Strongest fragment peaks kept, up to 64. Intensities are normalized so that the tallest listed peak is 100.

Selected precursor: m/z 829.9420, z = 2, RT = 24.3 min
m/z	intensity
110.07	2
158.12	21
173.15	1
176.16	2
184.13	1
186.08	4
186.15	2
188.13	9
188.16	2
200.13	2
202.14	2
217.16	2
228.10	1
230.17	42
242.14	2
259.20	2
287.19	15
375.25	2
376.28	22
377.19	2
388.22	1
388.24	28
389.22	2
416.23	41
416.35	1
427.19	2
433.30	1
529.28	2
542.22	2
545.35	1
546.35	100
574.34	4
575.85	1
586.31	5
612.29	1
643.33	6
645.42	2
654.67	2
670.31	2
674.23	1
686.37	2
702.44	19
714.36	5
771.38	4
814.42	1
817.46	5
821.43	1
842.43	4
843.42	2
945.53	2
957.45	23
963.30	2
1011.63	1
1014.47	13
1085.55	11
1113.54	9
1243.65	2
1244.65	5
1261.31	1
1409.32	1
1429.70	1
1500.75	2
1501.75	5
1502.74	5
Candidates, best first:
1. (+229.16)-GEP(+15.99)GGAGADGVP(+15.99)GK(+229.16), 0.90
Elemental formula: C64[13C]8H117N17[15N]2O25
Mass error: +1.0 ppm
Protein's organism: Mus musculus
Neutral mass: 1657.869 Da
Order not fixed by the main ion series: none
Peaks accounted for: int. P(+15.99)GG (228.10); tag ion (230.17); a1 (259.20); b1 (287.19); y1 (376.28); a2 (388.24); b2 (416.23); int. P(+15.99)GGAGA (427.19); y2 (433.30); b3 (529.28); y3 (546.35); b4 (586.31); b5 (643.33); y4 (645.42); a6 (686.37); y5 (702.44); b6 (714.36); b7 (771.38); y6 (817.46); precursor-NH3 2+ (821.43); b8 (842.43); y8 (945.53); b9 (957.45); b10 (1014.47); a11 (1085.55); b11 (1113.54); y12 (1243.65)

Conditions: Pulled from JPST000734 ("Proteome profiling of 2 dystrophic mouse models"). Sample: Mus musculus. The proteins underwent trypsin digestion. Data were collected with HCD fragmentation on Q Exactive.